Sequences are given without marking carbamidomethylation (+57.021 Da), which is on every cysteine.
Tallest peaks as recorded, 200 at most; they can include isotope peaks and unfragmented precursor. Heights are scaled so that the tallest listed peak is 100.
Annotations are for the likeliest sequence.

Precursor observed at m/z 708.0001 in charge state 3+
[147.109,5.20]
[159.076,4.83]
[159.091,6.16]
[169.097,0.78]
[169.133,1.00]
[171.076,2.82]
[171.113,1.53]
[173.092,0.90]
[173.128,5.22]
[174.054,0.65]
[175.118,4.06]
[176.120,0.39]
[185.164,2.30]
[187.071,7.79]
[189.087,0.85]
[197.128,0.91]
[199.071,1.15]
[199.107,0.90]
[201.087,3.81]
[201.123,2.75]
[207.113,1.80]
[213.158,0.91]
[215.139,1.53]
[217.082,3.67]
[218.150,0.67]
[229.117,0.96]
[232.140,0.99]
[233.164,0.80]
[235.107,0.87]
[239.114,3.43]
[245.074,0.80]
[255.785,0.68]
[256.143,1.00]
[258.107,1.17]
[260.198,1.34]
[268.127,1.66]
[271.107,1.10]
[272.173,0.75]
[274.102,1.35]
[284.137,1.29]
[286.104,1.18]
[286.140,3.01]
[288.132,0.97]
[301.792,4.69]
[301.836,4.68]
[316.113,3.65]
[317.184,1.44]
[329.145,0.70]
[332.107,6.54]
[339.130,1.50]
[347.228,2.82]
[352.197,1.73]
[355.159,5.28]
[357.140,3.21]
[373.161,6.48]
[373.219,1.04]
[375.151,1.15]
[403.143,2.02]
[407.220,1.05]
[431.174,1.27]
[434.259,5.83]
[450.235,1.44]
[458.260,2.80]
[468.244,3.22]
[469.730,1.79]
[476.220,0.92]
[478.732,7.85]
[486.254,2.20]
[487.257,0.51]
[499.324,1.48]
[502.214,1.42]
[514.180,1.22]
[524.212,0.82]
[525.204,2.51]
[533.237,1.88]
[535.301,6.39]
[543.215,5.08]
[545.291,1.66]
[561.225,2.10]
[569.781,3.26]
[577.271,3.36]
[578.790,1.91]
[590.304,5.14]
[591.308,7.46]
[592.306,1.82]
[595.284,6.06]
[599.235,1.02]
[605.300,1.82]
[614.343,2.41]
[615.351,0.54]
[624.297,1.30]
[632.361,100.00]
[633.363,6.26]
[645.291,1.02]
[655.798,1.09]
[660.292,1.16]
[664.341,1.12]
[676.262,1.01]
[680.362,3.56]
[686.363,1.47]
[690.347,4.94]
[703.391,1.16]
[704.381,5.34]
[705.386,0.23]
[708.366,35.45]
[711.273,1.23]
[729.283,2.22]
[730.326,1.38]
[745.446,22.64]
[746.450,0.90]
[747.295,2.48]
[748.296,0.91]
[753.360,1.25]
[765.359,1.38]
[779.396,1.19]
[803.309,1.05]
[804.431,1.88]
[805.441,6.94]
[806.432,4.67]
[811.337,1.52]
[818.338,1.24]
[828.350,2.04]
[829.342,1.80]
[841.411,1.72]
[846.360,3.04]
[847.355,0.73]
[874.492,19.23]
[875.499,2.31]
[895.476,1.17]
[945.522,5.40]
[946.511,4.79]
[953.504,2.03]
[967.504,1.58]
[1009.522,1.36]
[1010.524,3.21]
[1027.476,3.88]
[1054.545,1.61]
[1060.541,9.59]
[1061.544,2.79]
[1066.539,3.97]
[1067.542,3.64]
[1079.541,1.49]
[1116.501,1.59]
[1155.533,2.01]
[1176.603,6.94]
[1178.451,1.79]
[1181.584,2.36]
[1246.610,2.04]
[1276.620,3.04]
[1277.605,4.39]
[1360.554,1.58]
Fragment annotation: y2 (260.198); y3 (347.228); y4 (434.259); y5 (535.301); y6 (632.361); y7 (745.446); y7^2 (373.219); y8 (874.492); y9 (945.522); y10 (1060.541); y12 (1276.620); b2 (187.071); b3 (274.102); b4 (375.151); b5 (561.225); b7 (747.295); b8 (846.360); y6-H2O (614.343); b4-H2O (357.140); b5-H2O (543.215); b7-H2O (729.283); b8-H2O (828.350); a2 (159.076); a5 (533.237); ST-H2O internal (171.076); PT-CO internal (171.113); AE-CO internal (173.092); SI-CO internal (173.128); ST internal (189.087); SE-H2O internal (199.071); PT internal (199.107); AE internal (201.087); SI internal (201.123); SE internal (217.082); EV internal (229.117); ED internal (245.074); GEV-H2O internal (268.127); GEV internal (286.140); TW internal (288.132); EDA internal (316.113); SED internal (332.107); SEDA internal (403.143); VSED internal (431.174); PTSSI internal (486.254); imm(W) (159.091); PTSSI internal M+1 (487.257); y6-H2O M+1 (615.351); y6 M+1 (633.363); y7 M+1 (746.450); b7 M+1 (748.296); y8 M+1 (875.499); y10 M+1 (1061.544)
Proposed sequence: ADSTWGEVSEDAELPTSSIK 99%
PTMs: none
Chemical formula: C90H140N22O37
Cleavages seen: 15 of 19
From protein: WW domain-containing protein (SMACR_12886, A0A8S8ZYV8)
Protein positions: 1665-1684
Measured neutral mass: 2120.978 Da
Residues the ladder does not order: A1-D2, G6-E7, S9-E10, I19-K20

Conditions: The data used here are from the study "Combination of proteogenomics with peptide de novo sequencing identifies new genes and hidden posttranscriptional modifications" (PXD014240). Sample from Sordaria macrospora. Recorded for this sample: strain: R19027 (wild type); genotype: wild type; genome: PRJNA391581; material: mycelium; time: 7 days; medium: BMM liquid medium; method: trypsin digestion, pH 8. The digesting enzyme was trypsin.